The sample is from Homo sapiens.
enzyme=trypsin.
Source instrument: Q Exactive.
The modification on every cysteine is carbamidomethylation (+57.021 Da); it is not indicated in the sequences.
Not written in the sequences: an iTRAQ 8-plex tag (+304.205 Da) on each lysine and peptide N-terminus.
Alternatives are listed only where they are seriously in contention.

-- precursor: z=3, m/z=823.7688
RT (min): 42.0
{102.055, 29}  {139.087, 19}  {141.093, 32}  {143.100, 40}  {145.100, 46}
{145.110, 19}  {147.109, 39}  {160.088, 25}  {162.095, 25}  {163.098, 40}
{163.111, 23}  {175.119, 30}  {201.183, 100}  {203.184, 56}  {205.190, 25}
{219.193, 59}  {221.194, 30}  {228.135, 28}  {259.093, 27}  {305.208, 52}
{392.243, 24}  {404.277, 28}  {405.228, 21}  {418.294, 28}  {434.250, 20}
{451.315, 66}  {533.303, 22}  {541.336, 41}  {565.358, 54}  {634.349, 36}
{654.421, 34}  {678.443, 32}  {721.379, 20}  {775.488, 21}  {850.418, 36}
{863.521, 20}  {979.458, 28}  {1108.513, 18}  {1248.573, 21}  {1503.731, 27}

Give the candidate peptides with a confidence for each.
1. SGGQSEEEASINLNAINK: 99%

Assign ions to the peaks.
102.055	imm E
392.243	b1
451.315	y1
565.358	y2
634.349	b4
678.443	y3
721.379	b5
850.418	b6
863.521	y5
979.458	b7

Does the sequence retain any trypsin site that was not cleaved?
No missed sites.

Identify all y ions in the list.
y1, y2, y3 and y5.

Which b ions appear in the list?
b1, b4, b5, b6 and b7.

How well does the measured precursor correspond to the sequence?
Calculated m/z 823.7729 implies an error of -5.0 ppm.